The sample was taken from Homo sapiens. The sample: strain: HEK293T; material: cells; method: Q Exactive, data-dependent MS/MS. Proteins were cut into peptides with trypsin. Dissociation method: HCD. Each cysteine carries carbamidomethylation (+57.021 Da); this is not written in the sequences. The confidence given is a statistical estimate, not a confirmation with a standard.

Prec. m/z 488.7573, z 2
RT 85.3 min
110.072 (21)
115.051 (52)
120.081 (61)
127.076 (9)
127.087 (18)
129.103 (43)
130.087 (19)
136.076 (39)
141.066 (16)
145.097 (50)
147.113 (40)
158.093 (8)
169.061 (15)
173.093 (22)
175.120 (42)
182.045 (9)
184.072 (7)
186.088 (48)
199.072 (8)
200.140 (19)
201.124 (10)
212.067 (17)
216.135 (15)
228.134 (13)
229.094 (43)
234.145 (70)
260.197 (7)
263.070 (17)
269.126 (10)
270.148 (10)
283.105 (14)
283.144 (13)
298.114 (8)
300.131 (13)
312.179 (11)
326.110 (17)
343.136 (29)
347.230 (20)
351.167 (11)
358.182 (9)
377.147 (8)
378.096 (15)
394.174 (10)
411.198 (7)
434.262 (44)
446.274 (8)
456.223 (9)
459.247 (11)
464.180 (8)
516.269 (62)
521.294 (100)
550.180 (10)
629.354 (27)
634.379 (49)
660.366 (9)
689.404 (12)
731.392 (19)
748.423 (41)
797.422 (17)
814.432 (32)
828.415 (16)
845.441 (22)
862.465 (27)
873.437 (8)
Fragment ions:
- 147.113: y1 +K
- 234.145: y2 +S
- 347.230: y3 +L
- 434.262: y4 +S
- 521.294: y5 +S
- 634.379: y6 +L
- 748.423: y7 +N
- 862.465: y8 +N
- 115.051: b1 +(+43.01)-A
- 229.094: b2 +N
- 343.136: b3 +N
- 456.223: b4 +L
- 129.103: y1-H2O
- 130.087: y1-NH3
- 216.135: y2-H2O
- 731.392: y7-NH3
- 845.441: y8-NH3
- 212.067: b2-NH3
- 326.110: b3-NH3
- 200.140: int NL-CO
- 201.124: int LS
- 228.134: int NL
Proposed sequence: (+43.01)-ANNLSSLSK
Assignment confidence: confident
Also possible: none in contention
Modifications: carbamylation on the N-terminus
Elemental formula: C39H69N13O16
Backbone bonds with an ion: 8 of 8
Species: Homo sapiens
Precursor neutral mass: 975.500 Da
Stretches of unproven order: none